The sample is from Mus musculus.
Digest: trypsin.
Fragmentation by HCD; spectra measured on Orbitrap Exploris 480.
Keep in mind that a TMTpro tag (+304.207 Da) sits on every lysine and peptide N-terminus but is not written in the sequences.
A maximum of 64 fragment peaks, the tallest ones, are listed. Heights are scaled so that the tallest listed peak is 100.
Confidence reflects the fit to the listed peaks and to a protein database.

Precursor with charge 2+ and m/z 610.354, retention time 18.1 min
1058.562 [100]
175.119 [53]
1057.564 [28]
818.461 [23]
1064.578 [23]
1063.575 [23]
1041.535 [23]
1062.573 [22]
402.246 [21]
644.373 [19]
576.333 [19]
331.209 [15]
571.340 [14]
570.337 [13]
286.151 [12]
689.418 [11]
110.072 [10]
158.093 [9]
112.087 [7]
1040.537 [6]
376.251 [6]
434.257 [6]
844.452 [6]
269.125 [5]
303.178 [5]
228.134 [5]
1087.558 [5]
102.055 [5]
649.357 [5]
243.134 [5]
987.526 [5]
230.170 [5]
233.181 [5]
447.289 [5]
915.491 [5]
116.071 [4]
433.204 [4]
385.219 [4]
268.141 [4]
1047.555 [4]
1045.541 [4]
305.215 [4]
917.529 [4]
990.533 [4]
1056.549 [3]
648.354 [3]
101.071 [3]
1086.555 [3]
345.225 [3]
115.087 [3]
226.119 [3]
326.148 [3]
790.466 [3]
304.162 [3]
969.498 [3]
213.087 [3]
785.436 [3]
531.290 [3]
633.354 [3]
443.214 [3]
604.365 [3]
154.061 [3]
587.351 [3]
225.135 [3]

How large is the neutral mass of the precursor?
In daltons, 1218.693, from (m/z − 1.00728) × 2.

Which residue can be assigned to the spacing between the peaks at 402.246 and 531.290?
Gap of 129.044 observed, consistent with residue mass 129.043 for glutamate (E).

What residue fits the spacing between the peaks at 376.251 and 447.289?
A gap of 71.038 fits alanine (A), residue mass 71.037.

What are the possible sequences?
* AAELEVQR | 99%

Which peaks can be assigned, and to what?
101.07 Imm-Q, 102.06 Imm-E, 112.09 Imm-R-NH3, 158.09 y1-NH3, 175.12 y1, 286.15 y2-NH3, 303.18 y2, 305.22 whole tag, 376.25 b1, 385.22 y3-NH3, 402.25 y3, 443.21 internal AELE, 447.29 b2, 531.29 y4, 576.33 b3, 644.37 y5, 689.42 b4, 790.47 a5, 818.46 b5, 844.45 y7, 917.53 b6